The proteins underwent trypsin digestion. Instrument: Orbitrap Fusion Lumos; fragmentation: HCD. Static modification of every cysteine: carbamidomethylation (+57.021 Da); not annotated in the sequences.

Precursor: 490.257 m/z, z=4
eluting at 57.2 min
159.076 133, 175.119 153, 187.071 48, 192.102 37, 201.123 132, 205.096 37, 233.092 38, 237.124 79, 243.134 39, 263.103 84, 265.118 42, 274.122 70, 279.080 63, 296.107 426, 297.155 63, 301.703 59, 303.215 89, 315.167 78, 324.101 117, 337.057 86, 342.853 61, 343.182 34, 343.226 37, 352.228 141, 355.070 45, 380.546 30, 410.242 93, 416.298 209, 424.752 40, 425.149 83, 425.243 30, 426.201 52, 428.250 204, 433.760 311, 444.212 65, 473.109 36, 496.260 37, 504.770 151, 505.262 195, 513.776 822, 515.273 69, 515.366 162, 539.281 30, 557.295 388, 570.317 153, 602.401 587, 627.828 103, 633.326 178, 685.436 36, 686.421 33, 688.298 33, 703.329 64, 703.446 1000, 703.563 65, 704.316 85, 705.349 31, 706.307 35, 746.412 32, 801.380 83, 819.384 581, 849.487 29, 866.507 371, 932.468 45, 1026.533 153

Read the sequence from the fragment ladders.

The 4+ precursor at m/z 490.257 corresponds to a neutral mass of 1956.999 Da.

y series | from C-terminus | start H2O + H+ (19.018):
y1 175.119: +156.101 = R
y2 303.215: +128.096 = K
y3 416.298: +113.083 = L/I
y4 515.366: +99.068 = V
y5 602.401: +87.035 = S
y6 703.446: +101.045 = T
y7 866.507: +163.061 = Y
y8 1026.533: +160.026 = C(+57.02)
Last y ion to whole peptide (MH+): 931.47 = a gap, not read here

Reading from the N-terminal end, the b series starts at a proton (1.007):
b? 187.071: +186.064 = tentatively W, or A + D, or E + G, order unknown
b? 315.167: +128.096 = K
b? 428.250: +113.083 = L/I
b? 557.295: +129.045 = E
b? 819.384: +262.089 = tentatively D + F, or M + M, order unknown
b? 932.468: +113.084 = L/I

Combined: {186.064}KLE{262.089}LCYTSVLKR. These steps give only the mass of each gap. I and L are not distinguished.

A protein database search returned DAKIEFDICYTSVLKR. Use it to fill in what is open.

DA accounts for the 186.064 gap (calc. 186.064).
FD accounts for the 262.089 gap (calc. 262.095).
Calculated mass 1956.998 Da; observed 1956.999 Da.

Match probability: 99%
Marked peaks:
y1 +R 175.119
y2 +K 303.215
y3 +L 416.298
y4 +V 515.366
y5 +S 602.401
y5^2 301.703
y6 +T 703.446
y6^2 352.228
y7 +Y 866.507
y7^2 433.760
y8 +C 1026.533
y8^2 513.776
y8^3 342.853
y9^2 +I 570.317
y9^3 380.546
y10^2 +D 627.828
b2 +DA 187.071
b3 +K 315.167
b4 +I 428.250
b5 +E 557.295
b7 +FD 819.384
b8 +I 932.468
y6-18 685.436
y6-17 686.421
y6-18^2 343.226
y7-17 849.487
y7-18^2 424.752
y7-17^2 425.243
y8-18^2 504.770
y8-17^2 505.262
b3-18 297.155
b4-18 410.242
b5-18 539.281
b7-18 801.380
a2 159.076
internal YT-28 237.124
internal IE 243.134
internal FD 263.103
internal YT 265.118
internal IC 274.122
internal CY-28 296.107
internal CY 324.101
internal CYT 425.149